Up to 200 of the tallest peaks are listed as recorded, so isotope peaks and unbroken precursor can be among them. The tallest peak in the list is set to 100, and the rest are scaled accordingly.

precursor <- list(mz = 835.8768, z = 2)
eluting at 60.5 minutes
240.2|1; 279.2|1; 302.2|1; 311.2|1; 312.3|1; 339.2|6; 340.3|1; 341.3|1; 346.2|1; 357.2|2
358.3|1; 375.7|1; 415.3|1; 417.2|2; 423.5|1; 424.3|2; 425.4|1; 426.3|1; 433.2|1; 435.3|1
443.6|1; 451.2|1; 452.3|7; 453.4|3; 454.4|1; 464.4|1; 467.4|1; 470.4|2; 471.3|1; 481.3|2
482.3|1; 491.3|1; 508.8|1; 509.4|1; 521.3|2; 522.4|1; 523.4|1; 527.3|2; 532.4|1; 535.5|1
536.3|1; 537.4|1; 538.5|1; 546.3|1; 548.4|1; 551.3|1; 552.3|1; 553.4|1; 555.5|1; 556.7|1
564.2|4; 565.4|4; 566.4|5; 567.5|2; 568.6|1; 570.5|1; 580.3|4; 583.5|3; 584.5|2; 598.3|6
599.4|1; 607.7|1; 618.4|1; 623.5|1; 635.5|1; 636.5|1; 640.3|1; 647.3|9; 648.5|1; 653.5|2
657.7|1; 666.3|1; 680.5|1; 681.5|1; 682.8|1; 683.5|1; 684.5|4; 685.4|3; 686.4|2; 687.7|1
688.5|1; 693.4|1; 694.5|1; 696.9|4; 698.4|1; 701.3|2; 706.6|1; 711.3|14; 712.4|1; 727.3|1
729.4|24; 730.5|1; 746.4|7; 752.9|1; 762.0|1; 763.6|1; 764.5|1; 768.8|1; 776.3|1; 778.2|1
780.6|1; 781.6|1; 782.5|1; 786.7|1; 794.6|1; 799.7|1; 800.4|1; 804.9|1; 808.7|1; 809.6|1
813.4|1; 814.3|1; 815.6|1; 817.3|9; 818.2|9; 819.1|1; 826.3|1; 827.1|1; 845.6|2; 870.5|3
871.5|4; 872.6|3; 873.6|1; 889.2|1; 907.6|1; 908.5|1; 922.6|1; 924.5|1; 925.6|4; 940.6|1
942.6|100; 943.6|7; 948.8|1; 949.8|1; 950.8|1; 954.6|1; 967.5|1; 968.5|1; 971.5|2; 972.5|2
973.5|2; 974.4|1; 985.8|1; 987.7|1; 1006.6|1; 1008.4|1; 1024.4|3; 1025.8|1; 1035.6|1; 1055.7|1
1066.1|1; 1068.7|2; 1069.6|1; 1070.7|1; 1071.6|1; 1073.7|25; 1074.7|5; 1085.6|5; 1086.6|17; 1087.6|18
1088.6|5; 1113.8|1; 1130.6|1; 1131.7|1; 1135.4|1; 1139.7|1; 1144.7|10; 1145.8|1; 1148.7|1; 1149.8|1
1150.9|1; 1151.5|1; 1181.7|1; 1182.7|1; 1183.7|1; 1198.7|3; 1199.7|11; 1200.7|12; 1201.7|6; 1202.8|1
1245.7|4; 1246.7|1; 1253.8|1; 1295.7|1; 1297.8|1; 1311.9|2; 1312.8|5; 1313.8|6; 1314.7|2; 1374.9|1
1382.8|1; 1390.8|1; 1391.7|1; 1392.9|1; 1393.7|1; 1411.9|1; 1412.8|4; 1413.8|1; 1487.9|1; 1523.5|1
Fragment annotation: 580.3 -> b5-H2O, 598.3 -> b5, 599.4 -> b5 isotope, 647.3 -> y5, 648.5 -> y5 isotope, 696.9 -> y12++, 711.3 -> b6-H2O, 712.4 -> b6-H2O isotope, 729.4 -> b6, 730.5 -> b6 isotope, 746.4 -> y6, 942.6 -> y8, 943.6 -> y8 isotope, 1073.7 -> y9, 1074.7 -> y9 isotope, 1144.7 -> y10, 1145.8 -> y10 isotope, 1245.7 -> y11, 1246.7 -> y11 isotope
Candidate sequences:
#1 YDFTAMPVVDNENR, 99%
Modified residues: none
Molecular formula: C72H107N19O25S
Calculated monoisotopic mass: 1669.7406 Da
Intensity explained: 43%
Backbone bonds with an ion: 7 of 13
Neutral mass: 1669.739 Da

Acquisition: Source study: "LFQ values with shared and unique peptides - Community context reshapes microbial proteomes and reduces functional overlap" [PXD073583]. Conditions of this sample: medium: YCFA medium. The proteins were cleaved with trypsin. Fragmentation was done with CID. Fragment m/z values are accurate only to about 0.5.